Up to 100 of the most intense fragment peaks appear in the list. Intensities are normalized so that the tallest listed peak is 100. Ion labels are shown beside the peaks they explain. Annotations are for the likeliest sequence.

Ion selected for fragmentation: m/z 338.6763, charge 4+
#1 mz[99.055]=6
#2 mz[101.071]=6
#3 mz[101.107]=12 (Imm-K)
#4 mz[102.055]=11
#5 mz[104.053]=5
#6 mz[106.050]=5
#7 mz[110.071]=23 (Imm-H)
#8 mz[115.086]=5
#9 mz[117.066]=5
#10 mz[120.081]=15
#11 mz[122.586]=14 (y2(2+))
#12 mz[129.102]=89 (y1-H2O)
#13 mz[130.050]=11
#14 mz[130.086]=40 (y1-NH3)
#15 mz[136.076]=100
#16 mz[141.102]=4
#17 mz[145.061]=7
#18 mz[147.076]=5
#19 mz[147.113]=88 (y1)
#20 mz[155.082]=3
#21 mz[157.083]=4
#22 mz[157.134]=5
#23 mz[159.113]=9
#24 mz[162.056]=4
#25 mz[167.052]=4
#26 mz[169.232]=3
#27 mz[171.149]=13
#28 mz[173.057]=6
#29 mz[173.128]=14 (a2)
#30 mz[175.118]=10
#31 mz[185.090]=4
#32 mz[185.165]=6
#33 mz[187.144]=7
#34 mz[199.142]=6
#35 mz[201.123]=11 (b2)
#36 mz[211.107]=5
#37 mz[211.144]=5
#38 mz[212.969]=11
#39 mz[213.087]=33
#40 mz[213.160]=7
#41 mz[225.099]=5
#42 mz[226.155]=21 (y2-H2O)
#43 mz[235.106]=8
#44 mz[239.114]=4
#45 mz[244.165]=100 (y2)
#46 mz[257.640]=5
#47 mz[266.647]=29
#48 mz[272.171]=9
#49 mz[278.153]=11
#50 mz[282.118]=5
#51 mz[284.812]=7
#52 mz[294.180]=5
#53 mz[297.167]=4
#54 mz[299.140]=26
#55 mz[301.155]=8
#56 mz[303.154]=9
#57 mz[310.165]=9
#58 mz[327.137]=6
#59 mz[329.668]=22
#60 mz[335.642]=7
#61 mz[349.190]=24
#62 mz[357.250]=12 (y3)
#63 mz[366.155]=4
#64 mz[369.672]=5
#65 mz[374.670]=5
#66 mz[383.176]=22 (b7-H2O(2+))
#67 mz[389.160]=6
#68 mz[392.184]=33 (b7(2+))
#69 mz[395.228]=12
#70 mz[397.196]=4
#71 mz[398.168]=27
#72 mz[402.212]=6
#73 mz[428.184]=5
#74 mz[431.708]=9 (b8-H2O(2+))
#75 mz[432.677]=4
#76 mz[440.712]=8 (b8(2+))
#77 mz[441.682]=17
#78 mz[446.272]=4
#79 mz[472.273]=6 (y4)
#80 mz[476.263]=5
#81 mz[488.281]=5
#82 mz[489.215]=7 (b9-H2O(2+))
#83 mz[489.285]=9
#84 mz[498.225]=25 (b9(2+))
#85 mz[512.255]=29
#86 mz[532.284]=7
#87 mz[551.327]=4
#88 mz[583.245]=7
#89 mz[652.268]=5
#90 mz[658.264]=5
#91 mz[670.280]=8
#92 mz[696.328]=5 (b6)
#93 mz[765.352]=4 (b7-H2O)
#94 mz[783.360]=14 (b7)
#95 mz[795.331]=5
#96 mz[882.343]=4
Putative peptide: LSHKDDSPDLPK
Posterior probability: 0.99
Alternatives: n/a
Modified residues: none | Formula: C58H94N16O21 | Calculated mass: 1350.6779 Da | Precursor mass error: -1.4 ppm | Cleavages seen: 7 of 11 | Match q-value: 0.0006 | From protein: Albumin (ALB, P02769) | Cleavage: one end was not made by the enzyme | Order not fixed by the main ion series: L1-S2, H3-D6

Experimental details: The sample material stems from Bos taurus. The sample: strain: German Holstein; material: kidney cortex and medulla; medium: total mixed ration, 15% crude protein. Protease for the digest: trypsin. For these measurements the instrument was Q Exactive HF.